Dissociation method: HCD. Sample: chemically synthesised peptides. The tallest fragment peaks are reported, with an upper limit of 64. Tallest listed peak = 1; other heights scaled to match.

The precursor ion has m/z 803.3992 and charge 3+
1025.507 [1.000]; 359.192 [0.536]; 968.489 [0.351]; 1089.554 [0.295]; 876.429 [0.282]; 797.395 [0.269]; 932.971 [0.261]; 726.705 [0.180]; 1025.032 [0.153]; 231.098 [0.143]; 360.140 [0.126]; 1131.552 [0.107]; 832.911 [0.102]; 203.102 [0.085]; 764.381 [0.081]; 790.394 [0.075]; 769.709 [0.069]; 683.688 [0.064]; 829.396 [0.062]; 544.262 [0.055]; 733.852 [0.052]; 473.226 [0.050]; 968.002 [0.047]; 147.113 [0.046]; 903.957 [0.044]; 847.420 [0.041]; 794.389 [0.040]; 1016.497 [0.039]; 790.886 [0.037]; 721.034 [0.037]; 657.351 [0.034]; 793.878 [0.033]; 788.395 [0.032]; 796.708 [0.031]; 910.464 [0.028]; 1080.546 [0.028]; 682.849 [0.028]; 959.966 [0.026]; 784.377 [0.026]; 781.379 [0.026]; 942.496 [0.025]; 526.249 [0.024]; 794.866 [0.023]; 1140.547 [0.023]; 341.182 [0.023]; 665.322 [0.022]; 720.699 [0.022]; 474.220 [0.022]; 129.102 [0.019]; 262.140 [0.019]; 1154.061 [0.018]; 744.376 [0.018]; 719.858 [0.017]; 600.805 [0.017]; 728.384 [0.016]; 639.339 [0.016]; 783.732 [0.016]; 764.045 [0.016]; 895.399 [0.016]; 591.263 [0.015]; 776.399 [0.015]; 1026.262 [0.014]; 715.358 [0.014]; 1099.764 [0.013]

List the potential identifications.
TEELALSHYREHLNIQDPDK
How sure: almost certain

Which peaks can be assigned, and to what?
y(1) 147.113 | y(2) 262.140 | y(3) 359.192 | y(4) 474.220 | y(6) 715.358 | y(7) 829.396 | y(8) 942.496 | y(11)^2+ 682.849 | y(12)^2+ 764.381 | y(13)^2+ 832.911 | y(14)^2+ 876.429 | y(15)^2+ 932.971 | y(16)^2+ 968.489 | y(17)^2+ 1025.032 | y(17)^3+ 683.688 | y(18)^2+ 1089.554 | y(18)^3+ 726.705 | y(19)^2+ 1154.061 | b(2) 231.098 | b(3) 360.140 | b(4) 473.226 | b(5) 544.262 | b(6) 657.351 | b(7) 744.376 | b(10)^2+ 600.805 | b(11)^2+ 665.322 | b(12)^2+ 733.852 | b(13)^2+ 790.394 | b(14)^2+ 847.420 | b(15)^2+ 903.957 | b(16)^2+ 968.002 | b(17)^2+ 1025.507 | b(19)^2+ 1131.552 | y(1)-H2O 129.102 | y(3)-H2O 341.182 | y(16)-NH3^2+ 959.966 | y(18)-H2O^2+ 1080.546 | b(5)-H2O 526.249 | b(6)-H2O 639.339 | b(17)-H2O^2+ 1016.497 | a(2) 203.102 | parent-H2O^3+ 797.395